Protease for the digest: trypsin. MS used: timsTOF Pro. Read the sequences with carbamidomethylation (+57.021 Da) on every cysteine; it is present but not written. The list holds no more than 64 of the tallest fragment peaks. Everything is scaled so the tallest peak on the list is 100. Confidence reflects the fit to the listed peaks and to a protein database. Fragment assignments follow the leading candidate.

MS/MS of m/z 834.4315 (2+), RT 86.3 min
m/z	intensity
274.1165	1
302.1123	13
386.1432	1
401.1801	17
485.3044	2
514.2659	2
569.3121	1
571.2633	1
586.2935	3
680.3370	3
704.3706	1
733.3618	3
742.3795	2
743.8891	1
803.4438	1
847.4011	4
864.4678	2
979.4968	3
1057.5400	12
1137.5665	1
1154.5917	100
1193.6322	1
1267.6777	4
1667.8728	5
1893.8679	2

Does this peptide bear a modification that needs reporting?
Nope.

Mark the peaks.
y5	586.2935
y6	733.3618
y7	847.4011
y9	1057.5400
y10	1154.5917
y11	1267.6777
b2	302.1123
b3	401.1801
b4	514.2659
y10-NH3	1137.5665
b7-H2O	803.4438
a2	274.1165

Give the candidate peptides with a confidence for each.
* DWVIPPINFPENAR (99%)

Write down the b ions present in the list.
b2, b3 and b4.

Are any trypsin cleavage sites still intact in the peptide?
The peptide contains none.

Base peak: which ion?
m/z 1154.5917 represents y10, namely the last 10 residues (PPINFPENAR), charge 1+.

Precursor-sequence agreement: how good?
The calculated m/z comes out at 834.4306, for an error of +1.0 ppm.